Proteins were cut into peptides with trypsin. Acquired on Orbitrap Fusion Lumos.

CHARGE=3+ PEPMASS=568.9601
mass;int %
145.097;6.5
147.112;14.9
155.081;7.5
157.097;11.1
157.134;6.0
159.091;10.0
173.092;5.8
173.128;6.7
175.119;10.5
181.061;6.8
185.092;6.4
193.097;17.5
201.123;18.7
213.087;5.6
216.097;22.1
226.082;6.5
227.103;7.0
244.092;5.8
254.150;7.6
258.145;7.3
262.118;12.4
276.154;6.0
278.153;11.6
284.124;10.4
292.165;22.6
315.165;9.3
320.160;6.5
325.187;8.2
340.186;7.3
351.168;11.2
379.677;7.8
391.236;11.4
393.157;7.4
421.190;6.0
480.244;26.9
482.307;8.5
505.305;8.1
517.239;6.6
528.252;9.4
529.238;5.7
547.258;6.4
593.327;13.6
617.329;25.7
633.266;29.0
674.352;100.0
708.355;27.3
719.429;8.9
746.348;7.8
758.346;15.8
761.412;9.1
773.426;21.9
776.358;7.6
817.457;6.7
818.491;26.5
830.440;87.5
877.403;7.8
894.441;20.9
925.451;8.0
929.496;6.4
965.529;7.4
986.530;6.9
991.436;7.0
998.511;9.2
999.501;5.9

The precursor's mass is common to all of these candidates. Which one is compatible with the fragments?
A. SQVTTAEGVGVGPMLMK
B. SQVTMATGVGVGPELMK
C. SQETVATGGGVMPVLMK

The answer is B, SQVTMATGVGVGPELMK.

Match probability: 0.99
Fragment matches: y1 147.112 | y2 278.153 | y3 391.236 | y5 617.329 | y6 674.352 | y7 773.426 | y8 830.440 | y10 986.530 | b2 216.097 | b3 315.165 | b5 547.258 | b8 776.358 | b5-H2O 529.238 | b8-H2O 758.346 | internal AT-CO 145.097 | internal GP 155.081 | internal GV 157.097 | internal AT 173.092 | internal VT-CO 173.128 | internal VT 201.123 | internal PE 227.103 | internal VGP 254.150 | internal TGV 258.145 | internal GPE 284.124 | internal PEL 340.186
Probable co-eluting peptide: FNMIPDMDR/2 at m/z 569.75, with y1 175.119 | b2 262.118 | b3 393.157 | y5 633.266 | y6 746.348 | y8 991.436